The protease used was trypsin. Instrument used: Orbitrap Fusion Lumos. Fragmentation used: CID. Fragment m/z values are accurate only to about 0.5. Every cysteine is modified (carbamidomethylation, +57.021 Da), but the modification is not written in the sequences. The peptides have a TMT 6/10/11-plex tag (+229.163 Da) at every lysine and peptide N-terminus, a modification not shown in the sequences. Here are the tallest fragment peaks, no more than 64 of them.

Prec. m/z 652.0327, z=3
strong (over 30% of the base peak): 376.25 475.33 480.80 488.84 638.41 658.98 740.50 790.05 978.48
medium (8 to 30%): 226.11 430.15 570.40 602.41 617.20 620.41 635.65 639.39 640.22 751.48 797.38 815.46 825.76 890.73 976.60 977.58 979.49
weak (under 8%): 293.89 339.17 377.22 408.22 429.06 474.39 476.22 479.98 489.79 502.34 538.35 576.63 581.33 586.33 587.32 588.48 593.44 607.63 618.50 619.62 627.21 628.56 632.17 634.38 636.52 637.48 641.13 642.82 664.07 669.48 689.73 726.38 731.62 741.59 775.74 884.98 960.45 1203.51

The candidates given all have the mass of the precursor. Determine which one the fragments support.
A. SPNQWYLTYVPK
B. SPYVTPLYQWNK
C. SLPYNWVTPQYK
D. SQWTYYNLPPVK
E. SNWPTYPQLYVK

E
b and y ions with a match: 2 for A, 4 for B, 2 for C, 3 for D and 13 for E.

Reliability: 99%
Assignments: 376.25 -> y1+, 475.33 -> y2+, 638.41 -> y3+, 751.48 -> y4+, 976.60 -> y6+, 488.84 -> y6++, 570.40 -> y7++, 669.48 -> y9++, 617.20 -> b3+, 815.46 -> b5+, 978.48 -> b6+, 538.35 -> b7++, 1203.51 -> b8+, 602.41 -> b8++, 658.98 -> b9++, 740.50 -> b10++, 790.05 -> b11++, 620.41 -> y3-H2O+, 797.38 -> b5-H2O+, 960.45 -> b6-H2O+, 480.80 -> b6-H2O++, 377.22 -> y1+ 13C, 476.22 -> y2+ 13C, 639.39 -> y3+ 13C, 977.58 -> y6+ 13C, 979.49 -> b6+ 13C